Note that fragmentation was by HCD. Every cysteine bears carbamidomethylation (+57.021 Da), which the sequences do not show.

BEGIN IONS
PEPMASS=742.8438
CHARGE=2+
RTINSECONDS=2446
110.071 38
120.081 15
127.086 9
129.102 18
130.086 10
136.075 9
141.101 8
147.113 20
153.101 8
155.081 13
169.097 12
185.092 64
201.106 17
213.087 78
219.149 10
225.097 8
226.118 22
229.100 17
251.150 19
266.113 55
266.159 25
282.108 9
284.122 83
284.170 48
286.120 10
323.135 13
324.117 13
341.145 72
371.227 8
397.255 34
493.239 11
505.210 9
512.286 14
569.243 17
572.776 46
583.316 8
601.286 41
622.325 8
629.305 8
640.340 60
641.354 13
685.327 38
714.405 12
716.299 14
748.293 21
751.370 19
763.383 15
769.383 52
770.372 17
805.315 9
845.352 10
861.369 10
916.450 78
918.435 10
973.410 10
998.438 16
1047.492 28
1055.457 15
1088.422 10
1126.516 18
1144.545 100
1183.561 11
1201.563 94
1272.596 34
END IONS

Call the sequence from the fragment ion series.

The uncharged mass of the precursor at m/z 742.8438 (2+) is 1483.673 Da.

Reading the y ions from the C-terminus, with water plus a proton (19.018) as the start:
y1 147.113: +128.095 = K
y2 284.170: +137.057 = H
y3 397.255: +113.085 = L/I
y4 512.286: +115.031 = D
y5 583.316: +71.030 = A
y6 640.340: +57.024 = G
y7 769.383: +129.043 = E
y8 916.450: +147.067 = F
y9 1047.492: +131.042 = M
y10 1144.545: +97.053 = P
y11 1201.563: +57.018 = G
y12 1272.596: +71.033 = A
The last y ion falls 212.08 short of MH+, which corresponds to possibly D + P

b series, N-terminal residue first, counted from a proton (1.007):
b2 213.087: +212.080 = possibly D + P
b3 284.122: +71.035 = A
b4 341.145: +57.023 = G
b6 569.243: +228.098 = possibly D + L/I, or E + V, or M + P, or N + N
b7 716.299: +147.056 = F
b8 845.352: +129.053 = E
b ion 973.410: +128.058 = possibly Q, or A + G
b ion 1088.422: +115.012 = D
From the last b ion to the whole peptide (MH+, less water): 378.25 = a gap, left open

Sequence with mass gaps: <gap 212.080>AGPMFEGADLHK. Mass does not tell L from I, so L stands for either.

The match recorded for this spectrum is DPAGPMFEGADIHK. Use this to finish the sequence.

The gap of 212.080 is DP, calculated 212.080.
The whole peptide comes to 1483.677 Da, against 1483.673 measured.

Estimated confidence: 0.99
Fragment assignments: 147.11 y1; 284.17 y2; 397.26 y3; 512.29 y4; 583.32 y5; 640.34 y6; 769.38 y7; 916.45 y8; 1047.49 y9; 1144.55 y10; 572.78 y10^2+; 1201.56 y11; 601.29 y11^2+; 1272.60 y12; 685.33 y13^2+; 213.09 b2; 284.12 b3; 341.15 b4; 569.24 b6; 716.30 b7; 845.35 b8; 973.41 b10; 1088.42 b11; 129.10 y1-H2O; 130.09 y1-NH3; 266.16 y2-H2O; 622.33 y6-H2O; 751.37 y7-H2O; 1183.56 y11-H2O; 266.11 b3-H2O; 323.14 b4-H2O; 185.09 a2; 127.09 internal-GP-CO; 141.10 internal-PA-CO; 155.08 internal-GP; 169.10 internal-PA; 201.11 internal-PM-CO; 226.12 internal-PAG; 229.10 internal-PM; 251.15 internal-IH; 286.12 internal-GPM; 505.21 internal-PMFE; 110.07 imm(H); 120.08 imm(F)